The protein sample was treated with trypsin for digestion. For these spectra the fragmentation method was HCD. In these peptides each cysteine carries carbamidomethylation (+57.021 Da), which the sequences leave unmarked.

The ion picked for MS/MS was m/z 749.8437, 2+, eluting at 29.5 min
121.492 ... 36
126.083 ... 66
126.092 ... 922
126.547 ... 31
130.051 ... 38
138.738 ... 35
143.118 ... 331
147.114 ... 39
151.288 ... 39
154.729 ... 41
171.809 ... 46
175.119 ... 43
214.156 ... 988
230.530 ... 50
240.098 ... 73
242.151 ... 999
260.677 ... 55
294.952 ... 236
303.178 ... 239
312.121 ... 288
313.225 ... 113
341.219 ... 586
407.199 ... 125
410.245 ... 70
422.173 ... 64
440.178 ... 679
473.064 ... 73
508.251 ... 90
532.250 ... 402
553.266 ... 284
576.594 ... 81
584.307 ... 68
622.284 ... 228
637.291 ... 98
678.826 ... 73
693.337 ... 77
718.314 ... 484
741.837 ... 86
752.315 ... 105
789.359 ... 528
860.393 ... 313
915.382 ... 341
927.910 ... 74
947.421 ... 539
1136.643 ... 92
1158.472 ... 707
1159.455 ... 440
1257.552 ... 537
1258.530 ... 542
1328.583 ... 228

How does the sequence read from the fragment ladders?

Charge 2+ and m/z 749.8437 put the neutral mass of the precursor at 1497.673 Da.

y-ion series, C-terminus onward, starting at 19.018 (water plus a proton):
y1 147.114: +128.096 = K
y3 407.199: +260.085 = a gap that fits E + M (order open)
y4 508.251: +101.052 = T
y5 637.291: +129.040 = E
y6 752.315: +115.024 = D
y7 915.382: +163.067 = Y
y9 1158.472: +243.090 = a gap that fits D + Q, or E + N, or G + W (order open)
y10 1257.552: +99.080 = V
y11 1328.583: +71.031 = A
Step from the final y ion to the whole peptide (MH+): 170.10 = a gap that fits A + V, or G + L/I (order open)

b series from the N-terminal end, starting value H+ (1.007):
b2 242.151: +241.144 = a gap that fits L/I + Q (order open)
b3 341.219: +99.068 = V
b5 584.307: +243.088 = a gap that fits D + Q, or E + N, or G + W (order open)

Result: {170.10}AV{243.088}YDET{260.085}K, incomplete where a mass is shown.

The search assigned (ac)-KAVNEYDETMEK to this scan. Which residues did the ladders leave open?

170.10 = (ac)-K (calculated 170.106)
243.088 = NE (calculated 243.086)
260.085 = ME (calculated 260.083)
Calculated mass 1497.666 Da; observed 1497.673 Da.

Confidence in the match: 90%
Other candidates: K(ac)AVNEYDETMEK (confidence 10%)
Fragment ions (first sequence): y1 147.114, y3 407.199, y4 508.251, y5 637.291, y6 752.315, y7 915.382, y9 1158.472, y10 1257.552, y11 1328.583, b2 242.151, b3 341.219, b5 584.307, a1 143.118, a2 214.156, a3 313.225